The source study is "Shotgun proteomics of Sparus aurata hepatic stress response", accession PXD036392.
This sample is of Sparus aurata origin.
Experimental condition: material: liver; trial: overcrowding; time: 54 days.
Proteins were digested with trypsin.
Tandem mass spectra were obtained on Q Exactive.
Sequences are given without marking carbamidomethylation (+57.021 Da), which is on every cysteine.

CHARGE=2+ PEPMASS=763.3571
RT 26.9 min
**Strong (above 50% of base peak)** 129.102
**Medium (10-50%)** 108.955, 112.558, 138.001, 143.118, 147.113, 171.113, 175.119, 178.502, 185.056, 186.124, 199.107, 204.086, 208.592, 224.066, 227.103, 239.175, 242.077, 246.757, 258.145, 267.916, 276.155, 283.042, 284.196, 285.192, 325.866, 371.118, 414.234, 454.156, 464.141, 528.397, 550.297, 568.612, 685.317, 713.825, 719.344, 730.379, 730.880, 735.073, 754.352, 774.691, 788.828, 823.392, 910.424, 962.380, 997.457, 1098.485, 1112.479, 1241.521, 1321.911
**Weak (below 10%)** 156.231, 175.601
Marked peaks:
a2 129.102
y10 1112.479
y9 997.457
y4 550.297
b4 414.234
y8 910.424
y13²⁺ 713.825
y12²⁺ 685.317
y11 1241.521
y7 823.392
y1 175.119
p-H2O²⁺ 754.352
b3 285.192
Peptide matches:
* VGKEDSSSADFVER (confidence 99%)
PTMs: none
Monoisotopic mass: 1524.7056 Da
Backbone bonds with an ion: 9 of 13
Protein match: Sorting nexin-1 (SNX1, A0A671VPE9)
Protein positions: 513-526
Stretches of unproven order: S8-D10, F11-E13